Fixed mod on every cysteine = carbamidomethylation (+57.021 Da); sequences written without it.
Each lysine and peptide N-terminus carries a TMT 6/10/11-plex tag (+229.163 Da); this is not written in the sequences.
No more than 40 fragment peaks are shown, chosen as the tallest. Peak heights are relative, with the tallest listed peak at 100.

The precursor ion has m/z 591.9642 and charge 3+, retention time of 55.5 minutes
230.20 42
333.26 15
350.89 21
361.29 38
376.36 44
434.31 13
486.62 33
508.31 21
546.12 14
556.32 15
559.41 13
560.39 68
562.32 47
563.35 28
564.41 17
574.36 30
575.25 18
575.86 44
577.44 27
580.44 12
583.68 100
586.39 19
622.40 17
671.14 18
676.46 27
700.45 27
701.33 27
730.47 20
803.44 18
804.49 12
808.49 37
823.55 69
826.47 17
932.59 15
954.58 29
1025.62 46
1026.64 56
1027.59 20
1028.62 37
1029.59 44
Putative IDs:
#1 CGQLDSALHEATSR (prob. 0.90)
PTMs: only the fixed ones | Molecular formula: C69[13C]4H121N22[15N]O26S | Explained intensity: 11% | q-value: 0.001 | Source protein: M-phase phosphoprotein 9 (MPHOSPH9, Q99550) | Residues: 647-660 | Organism: Homo sapiens | Measured neutral mass: 1772.871 Da | Stretches of unproven order: C1-D5, S6-L8, H9-E10, A11-R14
Matched peaks:
230.20 42 unassigned
333.26 15 unassigned
350.89 21 y6 2+
361.29 38 unassigned
376.36 44 unassigned
434.31 13 y4
486.62 33 y9 2+
508.31 21 unassigned
546.12 14 unassigned
556.32 15 unassigned
559.41 13 unassigned
560.39 68 unassigned
562.32 47 unassigned
563.35 28 unassigned
564.41 17 unassigned
574.36 30 unassigned
575.25 18 unassigned
575.86 44 unassigned
577.44 27 unassigned
580.44 12 unassigned
583.68 100 unassigned
586.39 19 unassigned
622.40 17 unassigned
671.14 18 b10 2+
676.46 27 unassigned
700.45 27 y6
701.33 27 unassigned
730.47 20 unassigned
803.44 18 b5
804.49 12 unassigned
808.49 37 unassigned
823.55 69 unassigned
826.47 17 unassigned
932.59 15 unassigned
954.58 29 unassigned
1025.62 46 unassigned
1026.64 56 unassigned
1027.59 20 unassigned
1028.62 37 unassigned
1029.59 44 unassigned

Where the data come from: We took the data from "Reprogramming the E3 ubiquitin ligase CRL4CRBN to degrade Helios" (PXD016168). Species: Homo sapiens. The sample: run type: fraction series; strain: Jurkat; material: cells; health: T-cell acute lymphoblastic leukemia cell line; time: 4 hours; tmt channels: vehicle (DMSO) x3, ALV1 1 µM, ALV2 1 µM; fraction: 19. Cleavage enzyme: trypsin. The instrument was Orbitrap Fusion Lumos, and the fragmentation method was CID. The fragment scans are low resolution (about ±0.5 m/z).